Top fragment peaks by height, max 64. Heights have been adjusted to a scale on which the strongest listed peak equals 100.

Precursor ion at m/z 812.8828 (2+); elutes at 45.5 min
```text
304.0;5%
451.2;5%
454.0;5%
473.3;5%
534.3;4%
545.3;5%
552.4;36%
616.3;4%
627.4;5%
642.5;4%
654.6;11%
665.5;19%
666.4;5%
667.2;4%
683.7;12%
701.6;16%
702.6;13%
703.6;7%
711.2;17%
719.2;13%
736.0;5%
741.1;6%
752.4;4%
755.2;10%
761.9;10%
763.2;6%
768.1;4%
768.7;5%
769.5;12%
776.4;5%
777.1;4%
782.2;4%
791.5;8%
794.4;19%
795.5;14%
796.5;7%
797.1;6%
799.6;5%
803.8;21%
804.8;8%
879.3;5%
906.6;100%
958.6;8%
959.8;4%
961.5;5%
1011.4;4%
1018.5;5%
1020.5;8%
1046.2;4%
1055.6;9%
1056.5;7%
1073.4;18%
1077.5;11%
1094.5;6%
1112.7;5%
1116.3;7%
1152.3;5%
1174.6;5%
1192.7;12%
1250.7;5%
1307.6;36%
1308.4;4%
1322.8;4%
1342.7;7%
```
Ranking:
#1 GFIDN(+0.98)GNPGSITFER (confidence 99%)
Mods: deamidation on N5
Molecular formula: C71H105N19O25
Precursor error: -1.1 ppm
Precursor neutral mass: 1623.751 Da
Labelled peaks: 304.0 = y2, 451.2 = y3, 534.3 = y4-H2O, 552.4 = y4, 654.6 = y12++, 665.5 = y5, 666.4 = y5 isotope, 711.2 = y13++, 719.2 = b7, 752.4 = y6, 791.5 = y7-H2O, 803.8 = parent-H2O++, 906.6 = y8, 1020.5 = y9, 1055.6 = b11-H2O, 1073.4 = b11, 1077.5 = y10, 1192.7 = y11, 1307.6 = y12, 1308.4 = y12 isotope

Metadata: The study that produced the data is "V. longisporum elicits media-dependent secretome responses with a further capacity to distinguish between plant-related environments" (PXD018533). Organism(s): Verticillium longisporum. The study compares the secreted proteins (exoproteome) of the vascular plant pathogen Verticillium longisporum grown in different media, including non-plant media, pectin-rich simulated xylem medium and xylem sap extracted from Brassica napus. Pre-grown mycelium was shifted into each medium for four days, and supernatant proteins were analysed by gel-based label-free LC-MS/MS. Experimental condition: strain: Vl43; material: culture supernatant (exoproteome); medium: simulated xylem medium; time: 4 days in test medium after 4 days pre-culture. Enzymatic digestion was performed using trypsin. The spectra come from LTQ Orbitrap Velos, and fragmentation was by CID. Fragments were measured at unit resolution, so match them within 0.5 m/z.